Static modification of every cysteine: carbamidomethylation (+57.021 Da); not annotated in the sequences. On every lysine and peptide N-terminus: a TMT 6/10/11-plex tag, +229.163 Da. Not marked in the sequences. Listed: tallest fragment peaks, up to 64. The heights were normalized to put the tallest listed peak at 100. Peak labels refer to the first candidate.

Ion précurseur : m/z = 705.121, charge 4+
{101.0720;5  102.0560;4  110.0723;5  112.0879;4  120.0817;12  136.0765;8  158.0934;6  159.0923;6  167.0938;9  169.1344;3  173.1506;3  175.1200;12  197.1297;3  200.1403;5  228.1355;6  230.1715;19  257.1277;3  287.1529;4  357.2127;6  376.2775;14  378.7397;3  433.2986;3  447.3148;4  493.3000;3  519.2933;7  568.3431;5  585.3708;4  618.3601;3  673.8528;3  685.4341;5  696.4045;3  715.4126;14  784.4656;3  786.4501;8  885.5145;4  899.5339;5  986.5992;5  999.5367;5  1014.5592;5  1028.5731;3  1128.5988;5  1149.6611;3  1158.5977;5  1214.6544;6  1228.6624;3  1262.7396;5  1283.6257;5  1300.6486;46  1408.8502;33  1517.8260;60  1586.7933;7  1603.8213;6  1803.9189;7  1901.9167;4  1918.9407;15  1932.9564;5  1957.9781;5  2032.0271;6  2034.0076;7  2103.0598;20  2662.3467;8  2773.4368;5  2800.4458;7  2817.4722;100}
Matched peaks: 175.1200 = y1 +R, 519.2933 = y5, 618.3601 = y6 +V, 715.4126 = y7 +P, 786.4501 = y8 +A, 899.5339 = y9 +I, 1028.5731 = y10 +E, 1214.6544 = y11 +W, 1517.8260 = y13 +FR, 1803.9189 = y16 +NGD, 1932.9564 = y17 +E, 2034.0076 = y18 +T, 585.3708 = b3 +RAQ, 784.4656 = b5 +QA, 885.5145 = b6 +T, 1014.5592 = b7 +E, 1128.5988 = b8 +N, 1300.6486 = b10 +GD, 1603.8213 = b12 +FR, 1918.9407 = b14 +WE, 2032.0271 = b15 +I, 2103.0598 = b16 +A, 158.0934 = y1-NH3, 568.3431 = b3-NH3, 696.4045 = b4-NH3, 1283.6257 = b10-NH3, 1586.7933 = b12-NH3, 1901.9167 = b14-NH3, 2817.4722 = prec, 169.1344 = internal PV-CO, 197.1297 = internal PV, 257.1277 = internal QQ, 101.0720 = imm(Q), 102.0560 = imm(E), 112.0879 = imm(R-NH3), 120.0817 = imm(F), 159.0923 = imm(W), 230.1715 = tag ion
Assignment: RAQQATENGDFRWEIAPVTVSGR
Conf.: almost certain
Competing matches: none
Modified residues: only the fixed ones
Share of listed intensity explained: 73%
Bonds covered: 14 of 22
Source protein: Acetyl-CoA C-acyltransferase (H16_A0170, Q0KF99)
Species: Cupriavidus necator
Measured neutral mass: 2816.455 Da

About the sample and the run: organism=Cupriavidus necator H16. Sample conditions: strain: H16; material: cells. Peptides were produced with trypsin as the protease. Analysis was carried out on Q Exactive. Fragment peaks have been charge-reduced to 1+ wherever their charge could be determined.